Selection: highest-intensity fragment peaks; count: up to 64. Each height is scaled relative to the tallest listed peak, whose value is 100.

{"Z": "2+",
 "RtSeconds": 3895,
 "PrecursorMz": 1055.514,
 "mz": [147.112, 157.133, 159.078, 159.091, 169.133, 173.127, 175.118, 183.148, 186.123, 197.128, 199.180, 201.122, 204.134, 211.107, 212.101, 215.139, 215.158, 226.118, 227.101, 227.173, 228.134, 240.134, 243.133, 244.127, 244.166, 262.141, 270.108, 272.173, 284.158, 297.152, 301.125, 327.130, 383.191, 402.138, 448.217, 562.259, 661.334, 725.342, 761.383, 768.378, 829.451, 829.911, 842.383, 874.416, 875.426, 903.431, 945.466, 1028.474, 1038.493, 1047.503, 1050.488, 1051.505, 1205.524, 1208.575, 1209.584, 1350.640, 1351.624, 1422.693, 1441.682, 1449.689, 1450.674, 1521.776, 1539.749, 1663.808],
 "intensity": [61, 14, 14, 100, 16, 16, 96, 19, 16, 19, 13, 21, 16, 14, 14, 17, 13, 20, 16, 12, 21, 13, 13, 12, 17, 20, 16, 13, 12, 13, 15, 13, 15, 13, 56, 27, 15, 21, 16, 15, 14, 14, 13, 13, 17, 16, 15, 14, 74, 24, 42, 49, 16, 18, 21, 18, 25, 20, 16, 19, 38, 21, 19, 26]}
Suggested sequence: RPE[Carbamidomethyl]YVSNFWNVVNWDK 35%; alternatively [Carbamidomethyl]-RPEYVSNFWNVVNWDK 20%; alternatively none of these 45%
The doubt is over which residue is modified.
Neutral mass: 2109.013 Da
Peaks accounted for for the first candidate: 147.112 -> y1, 262.141 -> y2, 448.217 -> y3, 562.259 -> y4, 661.334 -> y5, 903.431 -> b7, 1050.488 -> b8, 1350.640 -> b10, 1449.689 -> b11, 725.342 -> b11++, 244.127 -> y2-H2O, 159.091 -> W immonium

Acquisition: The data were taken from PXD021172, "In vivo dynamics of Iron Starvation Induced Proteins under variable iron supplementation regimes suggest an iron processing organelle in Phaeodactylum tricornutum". Sample source (organism): Phaeodactylum tricornutum. Conditions of this sample: material: cells. Proteins were digested with trypsin. Tandem mass spectra were obtained on Q Exactive Plus.